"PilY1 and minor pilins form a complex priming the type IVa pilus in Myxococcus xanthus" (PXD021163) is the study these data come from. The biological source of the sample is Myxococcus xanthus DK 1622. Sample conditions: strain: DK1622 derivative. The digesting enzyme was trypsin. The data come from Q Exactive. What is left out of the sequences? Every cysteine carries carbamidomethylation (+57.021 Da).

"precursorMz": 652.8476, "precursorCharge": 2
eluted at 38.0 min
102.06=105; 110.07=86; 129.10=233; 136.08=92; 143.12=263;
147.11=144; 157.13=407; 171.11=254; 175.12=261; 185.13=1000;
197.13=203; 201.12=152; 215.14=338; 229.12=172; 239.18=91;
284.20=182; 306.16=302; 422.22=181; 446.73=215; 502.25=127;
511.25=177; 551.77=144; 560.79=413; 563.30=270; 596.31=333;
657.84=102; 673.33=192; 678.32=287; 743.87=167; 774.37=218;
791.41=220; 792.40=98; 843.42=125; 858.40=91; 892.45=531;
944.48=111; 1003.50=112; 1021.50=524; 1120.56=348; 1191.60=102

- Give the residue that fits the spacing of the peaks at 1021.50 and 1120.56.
  A difference of 99.06 is observed; it matches valine (V), residue mass 99.07.

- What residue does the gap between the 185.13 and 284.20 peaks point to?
  The gap amounts to 99.07; the matching residue is valine (V) at residue mass 99.07.

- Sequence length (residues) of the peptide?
  Number of residues: 11.

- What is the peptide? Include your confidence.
  - IAVETIDKEMR, probability 0.99

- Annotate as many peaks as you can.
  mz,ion
102.06,imm. E
143.12,AV-28 internal
157.13,a2
171.11,AV internal
175.12,y1
185.13,b2
197.13,TI-18 internal
201.12,VE-28 internal
215.14,TI internal
229.12,VE internal
284.20,b3
306.16,y2
446.73,y7^2
502.25,y8-18^2
511.25,y8^2
560.79,y9^2
563.30,y4
596.31,y10^2
678.32,y5
791.41,y6
892.45,y7
1021.50,y8
1120.56,y9
1191.60,y10

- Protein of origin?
  Serine/threonine protein phosphatase, 2C family (MXAN_5349, Q1D1H4), residues 61 to 71.

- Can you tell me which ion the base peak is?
  m/z 185.13, ion b2, the first 2 residues (IA), charge 1+.

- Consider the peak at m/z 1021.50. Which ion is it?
  The signal at m/z 1021.50 is annotated y8: the last 8 residues (ETIDKEMR), charge 1+.